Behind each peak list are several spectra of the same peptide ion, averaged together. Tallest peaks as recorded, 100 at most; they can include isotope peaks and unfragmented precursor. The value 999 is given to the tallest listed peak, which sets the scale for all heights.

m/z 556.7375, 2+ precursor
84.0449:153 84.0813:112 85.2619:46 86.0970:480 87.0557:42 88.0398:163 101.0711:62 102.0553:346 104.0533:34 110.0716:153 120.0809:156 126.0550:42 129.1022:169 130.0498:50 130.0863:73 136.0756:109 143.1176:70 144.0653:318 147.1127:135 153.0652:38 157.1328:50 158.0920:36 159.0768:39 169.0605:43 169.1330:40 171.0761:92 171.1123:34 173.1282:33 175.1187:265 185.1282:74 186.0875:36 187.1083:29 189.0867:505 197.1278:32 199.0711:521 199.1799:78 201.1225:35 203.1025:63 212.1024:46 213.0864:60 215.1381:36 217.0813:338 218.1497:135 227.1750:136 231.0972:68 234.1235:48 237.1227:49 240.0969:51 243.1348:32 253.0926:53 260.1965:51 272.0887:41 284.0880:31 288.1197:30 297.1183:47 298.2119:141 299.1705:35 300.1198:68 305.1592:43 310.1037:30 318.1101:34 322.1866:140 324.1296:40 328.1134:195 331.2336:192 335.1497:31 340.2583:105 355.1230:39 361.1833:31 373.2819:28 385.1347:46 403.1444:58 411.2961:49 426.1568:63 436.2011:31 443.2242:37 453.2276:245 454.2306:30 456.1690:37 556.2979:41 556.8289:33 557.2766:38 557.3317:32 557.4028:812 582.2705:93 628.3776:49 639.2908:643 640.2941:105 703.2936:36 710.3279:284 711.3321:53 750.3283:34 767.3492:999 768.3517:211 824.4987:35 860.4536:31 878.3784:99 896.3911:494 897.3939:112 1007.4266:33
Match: DTEGAGEMFR
Confidence in the match: firm
Molecular formula: C45H69N13O18S | Theoretical neutral mass: 1111.4604 Da | Bonds covered: 8 of 9 | Protein match: Asparagine--tRNA ligase (asnS, P0A8M0) | Residues: 169-178
Annotated peaks:
| m/z | ion |
|---|---|
| 175.1187 | y1 |
| 322.1866 | y2 |
| 453.2276 | y3 |
| 582.2705 | y4 |
| 639.2908 | y5 |
| 710.3279 | y6 |
| 767.3492 | y7 |
| 896.3911 | y8 |
| 217.0813 | b2 |
| 403.1444 | b4 |
| 158.0920 | y1-NH3 |
| 305.1592 | y2-NH3 |
| 436.2011 | y3-NH3 |
| 750.3283 | y7-NH3 |
| 878.3784 | y8-H2O |
| 199.0711 | b2-H2O |
| 328.1134 | b3-H2O |
| 385.1347 | b4-H2O |
| 456.1690 | b5-H2O |
| 88.0398 | a1 |
| 189.0867 | a2 |
| 186.0875 | internal GAG |
| 203.1025 | internal TE-CO |
| 213.0864 | internal TE-H2O |
| 231.0972 | internal TE |
| 288.1197 | internal TEG |
| 318.1101 | internal GEM |
| 84.0449 | imm(E-H2O) |
| 102.0553 | imm(E) |
| 104.0533 | imm(M) |
| 120.0809 | imm(F) |
| 454.2306 | y3 13C |
| 640.2941 | y5 13C |
| 711.3321 | y6 13C |
| 768.3517 | y7 13C |
| 897.3939 | y8 13C |

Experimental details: The sample under study is from Escherichia coli. MS/MS fragmentation: HCD.